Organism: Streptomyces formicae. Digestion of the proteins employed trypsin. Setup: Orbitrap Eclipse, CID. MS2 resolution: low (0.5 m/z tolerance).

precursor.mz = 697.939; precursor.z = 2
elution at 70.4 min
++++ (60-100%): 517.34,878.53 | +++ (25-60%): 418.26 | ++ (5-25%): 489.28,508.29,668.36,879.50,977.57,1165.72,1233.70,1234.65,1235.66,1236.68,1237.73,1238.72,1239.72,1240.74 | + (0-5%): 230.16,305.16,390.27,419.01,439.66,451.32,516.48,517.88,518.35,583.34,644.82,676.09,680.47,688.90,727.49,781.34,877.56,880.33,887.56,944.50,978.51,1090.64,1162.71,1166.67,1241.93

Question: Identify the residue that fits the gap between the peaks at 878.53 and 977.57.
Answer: The peaks are 99.04 apart, matching valine (V) with residue mass 99.07.

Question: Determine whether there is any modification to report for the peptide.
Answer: Yes. Modification(s): a TMTpro tag on the N-terminus, carbamidomethylation on C5 and a TMTpro tag on K7.

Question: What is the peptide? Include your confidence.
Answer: [TMTpro]-LVPLC[Carbamidomethyl]GK[TMTpro] (99%)

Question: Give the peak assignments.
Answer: 390.27 (a1+), 418.26 (b1+), 451.32 (y1+), 508.29 (y2+), 517.34 (b2+), 668.36 (y3+), 688.90 (precursor-H2O++), 727.49 (b4+), 878.53 (y5+), 879.50 (y5+ M+1), 887.56 (b5+), 944.50 (b6+), 977.57 (y6+), 978.51 (y6+ M+1)